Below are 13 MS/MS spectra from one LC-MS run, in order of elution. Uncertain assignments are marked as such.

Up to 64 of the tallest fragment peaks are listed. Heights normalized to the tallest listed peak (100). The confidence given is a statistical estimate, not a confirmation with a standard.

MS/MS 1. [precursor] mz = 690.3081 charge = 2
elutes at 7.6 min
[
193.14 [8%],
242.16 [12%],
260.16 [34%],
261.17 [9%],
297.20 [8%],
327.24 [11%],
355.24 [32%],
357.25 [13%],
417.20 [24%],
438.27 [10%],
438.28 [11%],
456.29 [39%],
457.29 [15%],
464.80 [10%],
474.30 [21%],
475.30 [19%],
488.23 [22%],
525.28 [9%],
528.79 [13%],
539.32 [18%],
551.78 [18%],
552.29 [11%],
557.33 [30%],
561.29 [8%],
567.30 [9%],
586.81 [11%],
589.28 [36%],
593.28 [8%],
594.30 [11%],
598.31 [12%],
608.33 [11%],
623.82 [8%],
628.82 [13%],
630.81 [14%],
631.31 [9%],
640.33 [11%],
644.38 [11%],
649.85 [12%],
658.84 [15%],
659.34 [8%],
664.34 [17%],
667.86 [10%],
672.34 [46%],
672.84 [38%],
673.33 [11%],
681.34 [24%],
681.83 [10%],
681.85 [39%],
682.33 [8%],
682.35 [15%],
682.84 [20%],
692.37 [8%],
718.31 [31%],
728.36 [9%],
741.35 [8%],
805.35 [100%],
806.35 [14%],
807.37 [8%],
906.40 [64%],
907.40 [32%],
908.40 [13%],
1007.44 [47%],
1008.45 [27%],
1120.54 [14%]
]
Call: TGTLTTSETAHNM(+15.99) 98%
From protein: Elongation factor 2 (EFT1, P32324) | Observed mass: 1378.602 Da | Termini: one end was not made by the enzyme
Peak labels:
| m/z | ion |
|---|---|
| 805.35 | y7 |
| 906.40 | y8 |
| 1007.44 | y9 |
| 456.29 | b5-H2O |
| 589.28 | y5 |
| 260.16 | b3 |
| 355.24 | b4-H2O |
| 907.40 | y8 iso1 |
| 718.31 | y6 |
| 557.33 | b6-H2O |
| 1008.45 | y9 iso1 |
| 417.20 | y3 |
| 681.34 | precursor-H2O++ |
| 488.23 | y4 |
| 474.30 | b5 |
| 457.29 | b5-H2O iso1 |
| 806.35 | y7 iso1 |
| 1120.54 | y10 |
| 242.16 | b3-H2O |
| 644.38 | b7-H2O |

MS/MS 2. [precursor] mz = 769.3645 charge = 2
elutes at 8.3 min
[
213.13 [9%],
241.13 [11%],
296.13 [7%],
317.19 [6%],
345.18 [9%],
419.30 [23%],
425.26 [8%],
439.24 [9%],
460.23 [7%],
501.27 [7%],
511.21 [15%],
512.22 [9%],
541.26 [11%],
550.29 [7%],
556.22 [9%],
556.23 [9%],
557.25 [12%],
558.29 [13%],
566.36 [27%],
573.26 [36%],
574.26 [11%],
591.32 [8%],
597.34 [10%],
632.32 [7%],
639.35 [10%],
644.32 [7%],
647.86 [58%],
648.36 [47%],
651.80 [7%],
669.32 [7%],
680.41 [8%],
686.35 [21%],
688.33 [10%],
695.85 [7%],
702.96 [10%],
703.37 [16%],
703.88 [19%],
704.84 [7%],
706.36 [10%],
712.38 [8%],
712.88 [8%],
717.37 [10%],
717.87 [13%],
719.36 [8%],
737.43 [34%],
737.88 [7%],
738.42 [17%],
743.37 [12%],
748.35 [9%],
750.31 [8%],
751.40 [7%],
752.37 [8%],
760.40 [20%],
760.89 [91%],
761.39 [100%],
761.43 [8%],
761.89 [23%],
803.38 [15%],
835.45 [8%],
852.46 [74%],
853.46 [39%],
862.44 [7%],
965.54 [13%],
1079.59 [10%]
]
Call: NETNNIDGNFK(+57.02)SK 65%; alternatively NETNNIDGNFKSK(+57.02) 5%
These differ only in where the modification sits.
Observed mass: 1536.714 Da
Peak labels for the leading candidate:
| m/z | ion |
|---|---|
| 852.46 | y7 |
| 647.86 | y11++ |
| 853.46 | y7 iso1 |
| 573.26 | b5 |
| 737.43 | y6 |
| 566.36 | y4 |
| 419.30 | y3 |
| 686.35 | b6 |
| 760.40 | precursor-H2O++ |
| 965.54 | y8 |
| 574.26 | b5 iso1 |
| 597.34 | y10++ |
| 1079.59 | y9 |
| 556.22 | b5-NH3 |
| 345.18 | b3 |
| 835.45 | y7-NH3 |
| 712.38 | y12++ |
| 680.41 | y5 |
| 669.32 | b6-NH3 |
| 317.19 | a3 |

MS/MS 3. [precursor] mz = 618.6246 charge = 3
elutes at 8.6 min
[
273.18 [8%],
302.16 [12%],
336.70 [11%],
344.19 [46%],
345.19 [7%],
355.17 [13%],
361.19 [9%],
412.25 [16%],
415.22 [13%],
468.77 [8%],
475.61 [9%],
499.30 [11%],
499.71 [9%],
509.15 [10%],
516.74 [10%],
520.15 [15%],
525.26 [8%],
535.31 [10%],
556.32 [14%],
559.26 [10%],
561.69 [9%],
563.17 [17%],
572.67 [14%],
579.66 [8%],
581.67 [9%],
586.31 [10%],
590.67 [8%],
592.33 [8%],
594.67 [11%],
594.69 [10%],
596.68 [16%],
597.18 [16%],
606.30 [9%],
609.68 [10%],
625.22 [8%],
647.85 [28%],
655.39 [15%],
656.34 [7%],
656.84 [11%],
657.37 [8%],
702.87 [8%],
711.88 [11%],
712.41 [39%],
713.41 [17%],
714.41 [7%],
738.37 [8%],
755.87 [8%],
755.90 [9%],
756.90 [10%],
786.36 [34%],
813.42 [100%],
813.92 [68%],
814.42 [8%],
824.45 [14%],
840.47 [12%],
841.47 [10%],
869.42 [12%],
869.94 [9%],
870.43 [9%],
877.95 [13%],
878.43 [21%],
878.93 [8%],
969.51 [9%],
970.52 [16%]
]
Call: VEDAQQDVEQGVGHTNK 99%
From protein: Protein SSO2 (SSO2, P39926) | Observed mass: 1852.852 Da | Termini: one end was not made by the enzyme
Peak labels:
| m/z | ion |
|---|---|
| 813.42 | y15++ |
| 344.19 | b3 |
| 712.41 | y7 |
| 786.36 | b7 |
| 713.41 | y7 iso1 |
| 655.39 | y6 |
| 556.32 | y5 |
| 415.22 | b4 |
| 877.95 | y16++ |
| 840.47 | y8 |
| 499.30 | y4 |
| 969.51 | y9 |
| 755.90 | y14++ |
| 592.33 | y11++ |
| 525.26 | b5-H2O |

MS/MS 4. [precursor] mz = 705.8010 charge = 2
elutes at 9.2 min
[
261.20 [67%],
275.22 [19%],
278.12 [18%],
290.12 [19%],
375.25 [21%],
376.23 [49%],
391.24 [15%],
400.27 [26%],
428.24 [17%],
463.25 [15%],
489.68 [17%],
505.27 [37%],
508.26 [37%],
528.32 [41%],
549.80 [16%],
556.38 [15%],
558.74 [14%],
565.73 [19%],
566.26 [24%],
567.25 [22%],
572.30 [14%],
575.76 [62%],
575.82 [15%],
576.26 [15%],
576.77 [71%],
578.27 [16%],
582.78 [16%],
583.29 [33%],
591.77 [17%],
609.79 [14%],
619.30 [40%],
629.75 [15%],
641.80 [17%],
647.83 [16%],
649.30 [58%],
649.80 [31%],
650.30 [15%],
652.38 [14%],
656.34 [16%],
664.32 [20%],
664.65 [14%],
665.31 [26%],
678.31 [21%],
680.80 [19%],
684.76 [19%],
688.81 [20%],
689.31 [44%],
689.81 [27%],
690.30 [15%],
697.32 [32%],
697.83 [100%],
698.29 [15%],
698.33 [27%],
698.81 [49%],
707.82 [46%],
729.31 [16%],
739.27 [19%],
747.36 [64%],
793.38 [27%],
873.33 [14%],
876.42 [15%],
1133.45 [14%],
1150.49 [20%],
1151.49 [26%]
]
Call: IFNC(+57.02)Q(+0.98)QNENDK 90%; alternatively IFN(+0.98)C(+57.02)QQNENDK 5%
These differ only in where the modification sits.
From protein: Importin subunit alpha (SRP1, Q02821) | Observed mass: 1409.587 Da
Peak labels for the leading candidate:
| m/z | ion |
|---|---|
| 261.20 | b2 |
| 747.36 | y6 |
| 575.76 | y9++ |
| 649.30 | y10++ |
| 376.23 | y3 |
| 619.30 | y5 |
| 505.27 | y4 |
| 375.25 | b3 |
| 1150.49 | y9 |
| 664.32 | b5 |
| 729.31 | y6-H2O |
| 876.42 | y7 |
| 1133.45 | y9-NH3 |

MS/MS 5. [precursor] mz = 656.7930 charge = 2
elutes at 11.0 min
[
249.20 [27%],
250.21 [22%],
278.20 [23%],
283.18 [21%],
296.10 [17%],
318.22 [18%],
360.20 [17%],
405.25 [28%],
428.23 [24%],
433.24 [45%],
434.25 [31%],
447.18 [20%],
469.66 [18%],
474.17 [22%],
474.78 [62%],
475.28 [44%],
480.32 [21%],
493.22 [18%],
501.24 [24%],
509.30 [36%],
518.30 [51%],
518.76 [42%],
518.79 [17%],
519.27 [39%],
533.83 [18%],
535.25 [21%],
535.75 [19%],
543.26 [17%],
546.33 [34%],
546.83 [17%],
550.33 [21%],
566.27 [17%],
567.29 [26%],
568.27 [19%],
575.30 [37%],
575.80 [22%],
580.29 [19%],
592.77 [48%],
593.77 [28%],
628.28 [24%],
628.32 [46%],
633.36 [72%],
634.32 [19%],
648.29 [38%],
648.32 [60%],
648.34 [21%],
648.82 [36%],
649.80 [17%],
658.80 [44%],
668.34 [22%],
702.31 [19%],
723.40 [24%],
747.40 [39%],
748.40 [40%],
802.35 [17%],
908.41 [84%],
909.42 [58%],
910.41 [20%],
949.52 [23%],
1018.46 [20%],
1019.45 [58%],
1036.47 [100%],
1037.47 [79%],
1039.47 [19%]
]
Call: YLQC(+57.02)N(+0.98)SLDGNK 95%
From protein: Probable 1,3-beta-glucanosyltransferase GAS3 (GAS3, Q03655) | Observed mass: 1311.571 Da
Peak labels:
| m/z | ion |
|---|---|
| 1036.47 | y9 |
| 908.41 | y8 |
| 1037.47 | y9 iso1 |
| 633.36 | y6 |
| 909.42 | y8 iso1 |
| 433.24 | y4 |
| 518.76 | y9++ |
| 748.40 | y7 |
| 575.30 | y10++ |
| 546.33 | y5 |
| 405.25 | b3 |
| 249.20 | a2 |
| 1018.46 | y9-H2O |
| 634.32 | y6 iso1 |
| 318.22 | y3 |

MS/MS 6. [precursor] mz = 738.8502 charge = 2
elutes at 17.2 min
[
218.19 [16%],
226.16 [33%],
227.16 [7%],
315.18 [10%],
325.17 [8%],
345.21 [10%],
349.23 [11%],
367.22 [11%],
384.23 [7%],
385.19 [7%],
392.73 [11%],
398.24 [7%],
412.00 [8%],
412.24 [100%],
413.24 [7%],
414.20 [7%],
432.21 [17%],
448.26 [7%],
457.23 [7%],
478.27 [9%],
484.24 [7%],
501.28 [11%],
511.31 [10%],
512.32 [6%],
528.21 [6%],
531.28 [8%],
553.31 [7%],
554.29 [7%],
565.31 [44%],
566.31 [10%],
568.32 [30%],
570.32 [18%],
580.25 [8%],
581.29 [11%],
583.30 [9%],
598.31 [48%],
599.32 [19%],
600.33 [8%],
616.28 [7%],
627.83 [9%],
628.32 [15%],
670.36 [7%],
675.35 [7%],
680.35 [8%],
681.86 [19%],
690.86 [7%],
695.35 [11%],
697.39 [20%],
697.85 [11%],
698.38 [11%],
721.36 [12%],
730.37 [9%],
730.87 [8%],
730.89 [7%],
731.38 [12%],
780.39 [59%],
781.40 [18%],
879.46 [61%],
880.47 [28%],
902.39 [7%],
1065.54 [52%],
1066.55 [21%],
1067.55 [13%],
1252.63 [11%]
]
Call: PQWWVSQSEMAK 99%
From protein: Valine--tRNA ligase, mitochondrial (VAS1, P07806) | Observed mass: 1475.686 Da
Peak labels:
| m/z | ion |
|---|---|
| 412.24 | b3 |
| 879.46 | y8 |
| 780.39 | y7 |
| 1065.54 | y9 |
| 598.31 | b4 |
| 565.31 | y5 |
| 226.16 | b2 |
| 880.47 | y8 iso1 |
| 1066.55 | y9 iso1 |
| 697.39 | b5 |
| 599.32 | b4 iso1 |
| 570.32 | a4 |
| 781.40 | y7 iso1 |
| 218.19 | y2 |
| 581.29 | b4-NH3 |
| 349.23 | y3 |
| 566.31 | y5 iso1 |
| 478.27 | y4 |
| 580.25 | b4-H2O |
| 680.35 | b5-NH3 |
| 675.35 | y6-H2O |
| 413.24 | b3 iso1 |
| 384.23 | a3 |

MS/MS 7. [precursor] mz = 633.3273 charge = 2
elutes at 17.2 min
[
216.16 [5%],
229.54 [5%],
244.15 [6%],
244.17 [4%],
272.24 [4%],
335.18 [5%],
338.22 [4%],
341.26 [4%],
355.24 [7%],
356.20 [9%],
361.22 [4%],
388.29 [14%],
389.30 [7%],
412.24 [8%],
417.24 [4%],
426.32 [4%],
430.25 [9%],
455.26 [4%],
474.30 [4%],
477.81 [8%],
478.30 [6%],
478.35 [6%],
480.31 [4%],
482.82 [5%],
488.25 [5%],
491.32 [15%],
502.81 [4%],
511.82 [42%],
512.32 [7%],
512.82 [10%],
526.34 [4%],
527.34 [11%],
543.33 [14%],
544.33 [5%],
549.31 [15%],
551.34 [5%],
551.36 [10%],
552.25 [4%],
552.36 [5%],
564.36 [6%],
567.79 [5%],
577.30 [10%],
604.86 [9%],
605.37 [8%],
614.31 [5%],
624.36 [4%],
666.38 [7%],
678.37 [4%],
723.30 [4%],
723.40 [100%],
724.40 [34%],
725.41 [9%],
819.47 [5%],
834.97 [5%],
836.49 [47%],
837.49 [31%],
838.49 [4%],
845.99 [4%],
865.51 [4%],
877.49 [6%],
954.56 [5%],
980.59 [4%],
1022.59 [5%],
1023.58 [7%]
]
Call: GWK(+58.01)IGDYAGIK 75%
Observed mass: 1264.640 Da
Peak labels:
| m/z | ion |
|---|---|
| 723.40 | y7 |
| 836.49 | y8 |
| 511.82 | y9++ |
| 724.40 | y7 iso1 |
| 837.49 | y8 iso1 |
| 388.29 | y4 |
| 543.33 | b4 |
| 551.36 | y5 |
| 604.86 | y10++ |
| 430.25 | b3 |
| 412.24 | b3-H2O |
| 666.38 | y6 |
| 244.15 | b2 |
| 216.16 | a2 |
| 1022.59 | y9 |
| 544.33 | b4 iso1 |
| 819.47 | y8-NH3 |
| 526.34 | b4-NH3 |
| 624.36 | precursor-H2O++ |
| 552.25 | y5 iso1 |

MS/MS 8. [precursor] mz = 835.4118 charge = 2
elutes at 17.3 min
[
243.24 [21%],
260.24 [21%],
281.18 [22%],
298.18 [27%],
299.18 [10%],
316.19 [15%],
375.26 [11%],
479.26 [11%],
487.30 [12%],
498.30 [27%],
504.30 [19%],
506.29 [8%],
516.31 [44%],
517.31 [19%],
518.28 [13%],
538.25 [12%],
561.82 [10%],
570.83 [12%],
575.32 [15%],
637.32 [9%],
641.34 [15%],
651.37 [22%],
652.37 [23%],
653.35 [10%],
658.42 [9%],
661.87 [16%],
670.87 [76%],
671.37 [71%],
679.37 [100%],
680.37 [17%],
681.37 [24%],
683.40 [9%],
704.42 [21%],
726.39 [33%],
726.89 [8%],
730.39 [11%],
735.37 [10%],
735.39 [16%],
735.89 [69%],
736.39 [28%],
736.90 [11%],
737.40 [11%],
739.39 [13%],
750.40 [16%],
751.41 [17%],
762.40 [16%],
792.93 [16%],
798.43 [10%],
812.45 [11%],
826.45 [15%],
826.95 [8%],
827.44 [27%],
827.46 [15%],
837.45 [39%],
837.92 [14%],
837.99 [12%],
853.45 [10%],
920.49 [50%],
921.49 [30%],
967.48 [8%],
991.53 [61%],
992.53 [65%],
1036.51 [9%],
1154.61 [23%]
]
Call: SLEK(+58.01)YATDSIEDLK 75%
Observed mass: 1668.809 Da
Peak labels:
| m/z | ion |
|---|---|
| 679.37 | b5 |
| 670.87 | y11++ |
| 991.53 | y9 |
| 920.49 | y8 |
| 516.31 | b4 |
| 726.39 | y12-H2O++ |
| 921.49 | y8 iso1 |
| 498.30 | b4-H2O |
| 1154.61 | y10 |
| 651.37 | a5 |
| 260.24 | y2 |
| 243.24 | y2-NH3 |
| 704.42 | y6 |
| 504.30 | y4 |
| 517.31 | b4 iso1 |
| 680.37 | b5 iso1 |
| 735.39 | y12++ |
| 750.40 | b6 |
| 826.45 | precursor-H2O++ |
| 487.30 | y4-NH3 or y9-H2O++ |
| 375.26 | y3 |
| 1036.51 | b9-NH3 |

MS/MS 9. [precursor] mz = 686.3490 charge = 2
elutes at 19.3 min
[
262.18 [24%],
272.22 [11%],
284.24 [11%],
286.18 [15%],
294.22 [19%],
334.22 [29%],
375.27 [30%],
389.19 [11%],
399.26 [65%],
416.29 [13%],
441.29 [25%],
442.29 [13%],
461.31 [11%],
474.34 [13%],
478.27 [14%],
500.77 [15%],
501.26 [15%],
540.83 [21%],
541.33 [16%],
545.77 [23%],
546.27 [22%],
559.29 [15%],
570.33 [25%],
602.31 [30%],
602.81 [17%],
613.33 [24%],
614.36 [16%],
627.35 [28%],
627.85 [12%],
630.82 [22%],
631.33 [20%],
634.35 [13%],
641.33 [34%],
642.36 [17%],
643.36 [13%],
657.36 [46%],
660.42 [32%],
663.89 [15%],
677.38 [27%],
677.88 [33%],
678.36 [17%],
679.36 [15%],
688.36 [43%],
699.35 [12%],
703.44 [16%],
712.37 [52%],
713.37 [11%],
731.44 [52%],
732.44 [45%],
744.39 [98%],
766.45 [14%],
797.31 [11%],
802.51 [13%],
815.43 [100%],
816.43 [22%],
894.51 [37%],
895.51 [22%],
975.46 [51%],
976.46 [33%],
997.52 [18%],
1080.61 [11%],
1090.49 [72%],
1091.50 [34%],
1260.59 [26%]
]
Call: GSFK(+58.01)YAWVLDK 75%
Observed mass: 1370.683 Da
Peak labels:
| m/z | ion |
|---|---|
| 712.37 | b6 |
| 731.44 | y6 |
| 894.51 | y7 |
| 641.33 | b5 |
| 660.42 | y5 |
| 375.27 | y3 |
| 677.38 | precursor-H2O++ |
| 613.33 | a5 or b10++ |
| 262.18 | y2 |
| 895.51 | y7 iso1 |
| 540.83 | y8++ |
| 997.52 | b8 |
| 478.27 | b4 |
| 474.34 | y4 |
| 1080.61 | y8 |
| 461.31 | b4-NH3 |
| 713.37 | b6 iso1 |

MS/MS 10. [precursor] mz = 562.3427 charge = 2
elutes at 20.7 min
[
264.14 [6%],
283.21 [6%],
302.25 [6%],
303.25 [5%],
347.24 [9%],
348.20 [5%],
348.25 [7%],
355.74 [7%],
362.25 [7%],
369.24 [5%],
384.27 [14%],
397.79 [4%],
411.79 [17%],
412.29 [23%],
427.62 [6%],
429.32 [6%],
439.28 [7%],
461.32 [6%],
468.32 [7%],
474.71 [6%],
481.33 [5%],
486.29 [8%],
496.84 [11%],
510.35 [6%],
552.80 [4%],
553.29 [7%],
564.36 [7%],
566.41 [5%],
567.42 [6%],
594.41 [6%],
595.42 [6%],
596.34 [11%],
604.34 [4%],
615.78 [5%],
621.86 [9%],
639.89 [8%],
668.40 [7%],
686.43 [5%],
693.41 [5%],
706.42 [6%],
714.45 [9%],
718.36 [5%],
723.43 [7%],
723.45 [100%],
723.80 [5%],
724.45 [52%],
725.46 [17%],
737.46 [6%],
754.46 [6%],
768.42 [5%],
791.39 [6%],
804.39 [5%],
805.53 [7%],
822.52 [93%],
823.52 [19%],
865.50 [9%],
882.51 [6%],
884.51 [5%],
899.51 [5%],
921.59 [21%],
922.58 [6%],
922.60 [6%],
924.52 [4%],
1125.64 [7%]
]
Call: RNIPIEVVAL 99%
From protein: Hexokinase-2 (HXK2, P04807) | Observed mass: 1122.671 Da | Termini: one end was not made by the enzyme
Peak labels:
| m/z | ion |
|---|---|
| 723.45 | b6 |
| 822.52 | b7 |
| 921.59 | b8 |
| 823.52 | b7 iso1 |
| 411.79 | b7++ |
| 384.27 | b3 |
| 496.84 | b9++ |
| 805.53 | b7-NH3 |
| 594.41 | b5 |
| 706.42 | b6-NH3 |
| 302.25 | y3 |
| 922.58 | b8 iso1 |
| 481.33 | b4 |
| 566.41 | a5 |

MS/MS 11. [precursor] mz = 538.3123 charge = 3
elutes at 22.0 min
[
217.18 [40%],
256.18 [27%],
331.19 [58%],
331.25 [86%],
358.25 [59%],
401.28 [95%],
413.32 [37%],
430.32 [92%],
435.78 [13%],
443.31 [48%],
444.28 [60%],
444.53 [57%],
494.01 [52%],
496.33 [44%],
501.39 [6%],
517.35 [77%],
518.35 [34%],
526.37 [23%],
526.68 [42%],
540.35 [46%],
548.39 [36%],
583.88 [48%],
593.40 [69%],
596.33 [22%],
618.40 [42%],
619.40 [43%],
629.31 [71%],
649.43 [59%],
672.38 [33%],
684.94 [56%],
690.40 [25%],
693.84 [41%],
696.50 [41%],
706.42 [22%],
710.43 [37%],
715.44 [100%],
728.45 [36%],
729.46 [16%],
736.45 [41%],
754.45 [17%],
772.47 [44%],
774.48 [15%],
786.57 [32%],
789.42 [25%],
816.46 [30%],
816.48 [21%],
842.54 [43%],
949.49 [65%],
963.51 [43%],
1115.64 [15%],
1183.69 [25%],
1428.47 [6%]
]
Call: DSLIK(+58.01)LIGPTSVVGR 70%
Observed mass: 1611.915 Da
Peak labels:
| m/z | ion |
|---|---|
| 715.44 | y7 |
| 430.32 | y4 |
| 331.25 | y3 |
| 517.35 | y5 |
| 358.25 | y7++ |
| 649.43 | y12++ |
| 443.31 | y9++ |
| 772.47 | y8 |
| 618.40 | y6 |
| 710.43 | b6-H2O |
| 728.45 | b6 |
| 518.35 | y5 iso1 |
| 1183.69 | b11 |
| 706.42 | y13++ |
| 754.45 | y8-H2O |
| 729.46 | b6 iso1 |

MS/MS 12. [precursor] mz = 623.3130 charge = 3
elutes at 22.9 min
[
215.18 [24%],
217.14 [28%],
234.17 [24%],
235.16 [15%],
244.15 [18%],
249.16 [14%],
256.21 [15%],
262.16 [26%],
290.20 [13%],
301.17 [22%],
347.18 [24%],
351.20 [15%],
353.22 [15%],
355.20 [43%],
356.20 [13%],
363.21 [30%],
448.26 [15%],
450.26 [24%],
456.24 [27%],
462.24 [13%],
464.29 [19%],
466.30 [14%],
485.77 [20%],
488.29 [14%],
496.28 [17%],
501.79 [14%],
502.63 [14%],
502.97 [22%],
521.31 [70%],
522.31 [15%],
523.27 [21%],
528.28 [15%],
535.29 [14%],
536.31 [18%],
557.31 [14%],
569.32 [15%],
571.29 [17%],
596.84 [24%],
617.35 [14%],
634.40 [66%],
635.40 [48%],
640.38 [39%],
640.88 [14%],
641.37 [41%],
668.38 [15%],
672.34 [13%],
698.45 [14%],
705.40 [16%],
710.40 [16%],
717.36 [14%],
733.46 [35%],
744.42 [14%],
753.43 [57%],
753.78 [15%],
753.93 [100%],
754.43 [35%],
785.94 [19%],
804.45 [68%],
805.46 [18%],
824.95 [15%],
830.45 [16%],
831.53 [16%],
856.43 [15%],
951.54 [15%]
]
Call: NFTPEQISSMVLGK(+58.01)MK 65%; alternatively NFTPEQISSMVLGKMK(+58.01) 5%
These differ only in where the modification sits.
Observed mass: 1866.917 Da
Peak labels for the leading candidate:
| m/z | ion |
|---|---|
| 521.31 | y4 |
| 634.40 | y5 |
| 753.43 | y13++ |
| 640.38 | y11++ |
| 733.46 | y6 |
| 363.21 | b3 |
| 262.16 | b2 |
| 234.17 | a2 |
| 502.97 | b9++ or y13+++ |
| 464.29 | y3 |
| 244.15 | b2-H2O |
| 571.29 | b5-H2O |
| 830.45 | b7 |
| 522.31 | y4 iso1 |
| 951.54 | y8 |
| 717.36 | b6 |

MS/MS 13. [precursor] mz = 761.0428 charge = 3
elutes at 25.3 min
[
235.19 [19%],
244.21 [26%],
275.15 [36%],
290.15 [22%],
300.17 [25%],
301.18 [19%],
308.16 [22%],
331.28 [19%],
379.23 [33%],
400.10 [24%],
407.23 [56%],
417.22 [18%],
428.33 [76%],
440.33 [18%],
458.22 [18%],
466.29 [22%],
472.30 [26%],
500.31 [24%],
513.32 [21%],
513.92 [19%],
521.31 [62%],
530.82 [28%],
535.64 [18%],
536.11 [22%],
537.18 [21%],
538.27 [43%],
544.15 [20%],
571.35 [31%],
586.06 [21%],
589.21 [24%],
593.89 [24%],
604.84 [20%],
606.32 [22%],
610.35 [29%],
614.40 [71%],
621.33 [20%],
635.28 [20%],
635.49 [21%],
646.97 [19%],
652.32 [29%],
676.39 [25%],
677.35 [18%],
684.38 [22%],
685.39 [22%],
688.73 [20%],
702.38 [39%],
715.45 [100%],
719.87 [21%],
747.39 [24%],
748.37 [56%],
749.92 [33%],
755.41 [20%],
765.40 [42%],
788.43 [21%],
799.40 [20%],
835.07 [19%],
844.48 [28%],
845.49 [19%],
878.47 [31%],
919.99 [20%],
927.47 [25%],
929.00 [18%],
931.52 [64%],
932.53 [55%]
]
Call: GSYVMNLLSDAAQSETWPAIK 99%
From protein: Ketol-acid reductoisomerase, mitochondrial (ILV5, P06168) | Observed mass: 2280.107 Da
Peak labels:
| m/z | ion |
|---|---|
| 715.45 | y6 |
| 428.33 | y4 |
| 614.40 | y5 |
| 931.52 | y8 |
| 407.23 | b4 |
| 748.37 | b7-NH3 |
| 538.27 | b5 |
| 765.40 | b7 |
| 702.38 | y13++ |
| 878.47 | b8 |
| 652.32 | b6 |
| 844.48 | y7 |
| 927.47 | b17++ |
| 747.39 | b7-H2O |
| 290.15 | b3-H2O |
| 308.16 | b3 |
| 466.29 | y8++ |
| 635.28 | b6-NH3 |
| 755.41 | precursor-H2O+++ |
| 845.49 | y7 iso1 |
| 331.28 | y3 |

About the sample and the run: This one is from Saccharomyces cerevisiae. Conditions of this sample: strain: BY4741; material: isolated vacuoles; genotype: vps35 deletion; time: stationary phase. Cleaved with trypsin. MS2 resolution: low (0.5 m/z tolerance).